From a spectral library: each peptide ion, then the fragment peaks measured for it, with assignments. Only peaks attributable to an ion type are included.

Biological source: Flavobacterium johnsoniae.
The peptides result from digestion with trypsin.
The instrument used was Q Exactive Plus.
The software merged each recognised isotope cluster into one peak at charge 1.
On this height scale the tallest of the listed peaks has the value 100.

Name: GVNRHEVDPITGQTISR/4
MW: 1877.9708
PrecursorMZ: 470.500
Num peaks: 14
175.119 7 y1
262.152 14 y2
282.653 4 b5^2
375.234 12 y3
427.241 3 b4
445.215 6 b8-H2O^2
476.283 17 y4
559.295 7 b10^2
584.814 3 y11-H2O^2
587.311 7 y5-NH3
661.364 6 y6
693.338 4 b6
907.438 100 b8
1004.491 42 b9
How sure: firm, 99%